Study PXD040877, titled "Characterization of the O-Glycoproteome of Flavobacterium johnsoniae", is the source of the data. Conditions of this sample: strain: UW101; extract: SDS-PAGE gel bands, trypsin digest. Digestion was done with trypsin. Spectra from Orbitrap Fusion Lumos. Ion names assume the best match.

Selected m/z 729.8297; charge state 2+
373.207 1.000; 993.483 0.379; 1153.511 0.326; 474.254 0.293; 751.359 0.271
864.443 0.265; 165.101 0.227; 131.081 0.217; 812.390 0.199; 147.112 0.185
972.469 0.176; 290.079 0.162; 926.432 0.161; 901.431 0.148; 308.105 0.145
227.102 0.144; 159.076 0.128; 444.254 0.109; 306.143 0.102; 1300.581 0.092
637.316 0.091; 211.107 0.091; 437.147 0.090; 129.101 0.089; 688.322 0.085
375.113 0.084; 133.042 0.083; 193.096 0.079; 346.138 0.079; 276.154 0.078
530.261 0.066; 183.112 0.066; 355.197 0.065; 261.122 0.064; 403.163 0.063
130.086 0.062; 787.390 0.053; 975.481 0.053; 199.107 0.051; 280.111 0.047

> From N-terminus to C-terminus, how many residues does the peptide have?
A total of 12 residues.

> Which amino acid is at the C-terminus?
K (lysine).

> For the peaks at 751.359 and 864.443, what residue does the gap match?
A residue mass of 113.084, that of leucine or isoleucine (L/I), matches the observed gap of 113.084.

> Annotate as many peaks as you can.
147.112: y1 +K | 276.154: y2 +E | 373.207: y3 +P | 474.254: y4 +T | 637.316: y5 +Y | 751.359: y6 +N | 864.443: y7 +L | 993.483: y8 +E | 1153.511: y9 +C(cam) | 1300.581: y10 +F | 159.076: b2 +SA | 306.143: b3 +F | 129.101: y1-18 | 130.086: y1-17 | 355.197: y3-18 | 975.481: y8-18 | 131.081: a2 | 199.107: internal-TP | 227.102: internal-PE | 280.111: internal-FC(cam)-28 | 290.079: internal-C(cam)E | 308.105: internal-FC(cam) | 403.163: internal-C(cam)EL | 437.147: internal-FC(cam)E | 133.042: imm(C(cam))

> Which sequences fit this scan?
SAFC(cam)ELNYTPEK (prob. 99%)

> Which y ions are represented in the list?
y1, y2, y3, y4, y5, y6, y7, y8, y9 and y10.

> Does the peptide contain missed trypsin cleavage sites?
None.

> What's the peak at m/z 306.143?
The signal at m/z 306.143 corresponds to b3, namely the first 3 residues (SAF), charge 1+.